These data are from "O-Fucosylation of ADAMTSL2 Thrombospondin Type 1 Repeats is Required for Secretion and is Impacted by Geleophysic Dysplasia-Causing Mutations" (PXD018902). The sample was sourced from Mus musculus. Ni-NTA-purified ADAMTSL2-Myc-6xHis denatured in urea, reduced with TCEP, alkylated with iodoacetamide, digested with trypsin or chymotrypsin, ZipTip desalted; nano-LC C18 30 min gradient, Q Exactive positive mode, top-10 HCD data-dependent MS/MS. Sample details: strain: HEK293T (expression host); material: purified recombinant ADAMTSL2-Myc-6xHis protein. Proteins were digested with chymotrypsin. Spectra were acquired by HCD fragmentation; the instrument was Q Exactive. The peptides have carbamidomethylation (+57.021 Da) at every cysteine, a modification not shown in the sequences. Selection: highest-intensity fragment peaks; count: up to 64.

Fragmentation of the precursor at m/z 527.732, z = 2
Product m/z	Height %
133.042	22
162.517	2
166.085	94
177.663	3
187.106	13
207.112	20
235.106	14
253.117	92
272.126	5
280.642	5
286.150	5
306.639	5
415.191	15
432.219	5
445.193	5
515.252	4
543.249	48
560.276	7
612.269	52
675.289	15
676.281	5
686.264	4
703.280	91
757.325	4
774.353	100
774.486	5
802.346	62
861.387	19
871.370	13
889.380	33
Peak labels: [(774.353, "a6"), (166.085, "y1"), (253.117, "y2"), (703.280, "b5"), (802.346, "b6"), (543.249, "b4"), (889.380, "b7"), (133.042, "C(cam) immonium"), (861.387, "a7"), (415.191, "b3"), (675.289, "a5"), (235.106, "y2-H2O"), (187.106, "int(VS)"), (871.370, "b7-H2O"), (445.193, "b7 2+"), (286.150, "b2"), (272.126, "b4 2+"), (515.252, "a4")]
Suggested sequence: REEQCVSF (99%)
Mods: only the fixed ones; Elemental formula: C43H67N13O16S; Calculated mass: 1053.4549 Da; Explained intensity: 85%; From protein: ADAMTS-like protein 2 (Adamtsl2, Q7TSK7); Taxon: Mus musculus; Neutral mass: 1053.449 Da; Order taken from the database: R1-E2